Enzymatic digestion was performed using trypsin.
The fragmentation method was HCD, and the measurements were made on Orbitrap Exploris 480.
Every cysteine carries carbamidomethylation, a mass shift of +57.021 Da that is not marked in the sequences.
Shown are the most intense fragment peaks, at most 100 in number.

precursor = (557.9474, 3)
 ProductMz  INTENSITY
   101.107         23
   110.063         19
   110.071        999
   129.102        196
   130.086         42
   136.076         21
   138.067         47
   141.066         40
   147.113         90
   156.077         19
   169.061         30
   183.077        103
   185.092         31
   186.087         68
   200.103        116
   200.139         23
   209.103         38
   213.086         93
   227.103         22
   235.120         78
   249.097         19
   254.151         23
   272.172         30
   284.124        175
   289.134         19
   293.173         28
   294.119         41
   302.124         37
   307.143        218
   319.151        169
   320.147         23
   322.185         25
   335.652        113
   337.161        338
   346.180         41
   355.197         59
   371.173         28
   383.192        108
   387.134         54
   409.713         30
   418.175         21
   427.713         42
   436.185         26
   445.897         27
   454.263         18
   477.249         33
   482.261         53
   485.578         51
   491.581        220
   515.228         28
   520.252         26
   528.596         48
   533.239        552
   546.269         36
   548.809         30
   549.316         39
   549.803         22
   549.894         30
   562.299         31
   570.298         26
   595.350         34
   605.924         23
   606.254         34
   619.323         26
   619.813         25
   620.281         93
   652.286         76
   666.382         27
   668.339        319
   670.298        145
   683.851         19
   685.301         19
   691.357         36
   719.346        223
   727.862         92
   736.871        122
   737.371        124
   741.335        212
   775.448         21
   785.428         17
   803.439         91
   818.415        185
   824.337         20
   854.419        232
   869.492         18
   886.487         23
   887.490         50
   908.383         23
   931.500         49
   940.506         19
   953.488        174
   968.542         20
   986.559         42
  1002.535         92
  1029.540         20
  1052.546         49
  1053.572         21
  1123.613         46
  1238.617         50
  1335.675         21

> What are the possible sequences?
AQHPDAVVLAHPECK 99%

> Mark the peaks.
101.11	immonium K
110.07	immonium H
129.10	y_1-H2O
130.09	y_1-NH3
147.11	y_1
183.08	b_2-NH3
185.09	int(PD-CO)
200.10	b_2
209.10	int(AH)
213.09	int(PD)
227.10	int(PE)
235.12	int(HP)
284.12	int(PDA)
289.13	y_2-H2O
307.14	y_2
319.15	b_3-H2O
322.19	int(LAH)
335.65	y_5^2
337.16	b_3
371.17	y_6^2
383.19	int(PDAV)
387.13	int(PEC)
409.71	b_8^2
418.18	y_3-H2O
427.71	y_7^2
436.19	y_3
445.90	y_12^3
477.25	y_8^2
482.26	int(PDAVV)
491.58	y_13^3
515.23	y_4-H2O
533.24	y_4
562.30	y_10^2
570.30	b_11^2
619.81	y_11^2
620.28	b_6
652.29	y_5-H2O
668.34	y_12^2
670.30	y_5
719.35	b_7
727.86	y_13-H2O^2
736.87	y_13^2
737.37	y_13^2 M+1
741.34	y_6
818.42	b_8
854.42	y_7
931.50	b_9
953.49	y_8
1002.54	b_10
1052.55	y_9
1238.62	y_11
1335.68	y_12